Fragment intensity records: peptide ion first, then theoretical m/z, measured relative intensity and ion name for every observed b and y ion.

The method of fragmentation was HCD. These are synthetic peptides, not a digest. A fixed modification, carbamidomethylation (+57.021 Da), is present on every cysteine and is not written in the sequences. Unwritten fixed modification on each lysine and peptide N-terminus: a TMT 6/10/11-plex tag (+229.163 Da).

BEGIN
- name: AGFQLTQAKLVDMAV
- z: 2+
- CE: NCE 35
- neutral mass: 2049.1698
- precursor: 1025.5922
#m/z	height	Ion
301.207	15.0	b1+
358.229	9.0	b2+
505.297	13.0	b3+
633.356	21.0	b4+
702.424	33.0	b9++
746.440	12.0	b5+
758.966	33.0	b10++
808.500	25.0	b11++
847.488	9.0	b6+
866.014	100.0	b12++
931.534	21.0	b13++
967.053	10.0	b14++
975.546	9.0	b7+
1004.601	4.0	y7+
1046.583	11.0	b8+
1075.638	5.0	y8+
1203.697	3.0	y9+
1304.745	5.0	y10+
END

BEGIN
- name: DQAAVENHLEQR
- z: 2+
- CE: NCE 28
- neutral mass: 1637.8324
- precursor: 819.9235
#m/z	height	Ion
175.119	35.0	y1+
303.178	100.0	y2+
345.197	88.0	b1+
432.220	12.0	y3+
473.256	34.0	b2+
544.293	35.0	b3+
545.304	16.0	y4+
547.775	22.0	b8++
604.317	12.0	b9++
615.330	34.0	b4+
668.838	21.0	b10++
682.363	17.0	y5+
714.398	37.0	b5+
732.868	27.0	b11++
796.406	45.0	y6+
843.441	46.0	b6+
925.449	29.0	y7+
957.484	21.0	b7+
1024.517	21.0	y8+
1094.543	11.0	b8+
1095.554	21.0	y9+
1166.591	24.0	y10+
1207.627	11.0	b9+
1294.650	23.0	y11+
1336.669	31.0	b10+
1464.728	12.0	b11+
END

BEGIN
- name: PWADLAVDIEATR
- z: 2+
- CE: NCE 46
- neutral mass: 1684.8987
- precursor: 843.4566
#m/z	height	Ion
175.119	83.0	y1+
276.167	12.0	y2+
327.223	4.0	b1+
347.204	56.0	y3+
402.217	2.0	y7++
476.246	12.0	y4+
513.302	28.0	b2+
584.339	18.0	b3+
589.330	100.0	y5+
699.366	90.0	b4+
704.357	7.0	y6+
803.426	3.0	y7+
812.450	30.0	b5+
874.463	5.0	y8+
883.488	25.0	b6+
982.556	4.0	b7+
987.547	23.0	y9+
1097.583	19.0	b8+
1102.574	4.0	y10+
1173.611	2.0	y11+
END

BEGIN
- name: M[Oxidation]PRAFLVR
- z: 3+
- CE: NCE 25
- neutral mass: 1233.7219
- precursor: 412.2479
#m/z	height	Ion
175.119	100.0	y1+
194.139	4.0	y3++
267.674	7.0	y4++
274.187	15.0	y2+
315.683	15.0	b3++
351.202	5.0	b4++
377.206	36.0	b1+
387.271	39.0	y3+
424.736	17.0	b5++
429.769	41.0	y7++
481.278	67.0	b6++
530.812	94.0	b7++
534.340	53.0	y4+
605.377	64.0	y5+
961.549	7.0	b6+
END

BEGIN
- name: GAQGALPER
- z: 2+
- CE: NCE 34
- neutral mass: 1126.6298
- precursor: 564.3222
#m/z	height	Ion
175.119	100.0	y1+
287.192	9.0	b1+
304.162	2.0	y2+
358.229	13.0	b2+
401.214	20.0	y3+
486.287	13.0	b3+
514.298	6.0	y4+
543.309	40.0	b4+
585.336	3.0	y5+
614.346	56.0	b5+
642.357	10.0	y6+
727.430	76.0	b6+
770.416	7.0	y7+
841.453	5.0	y8+
953.525	27.0	b8+
END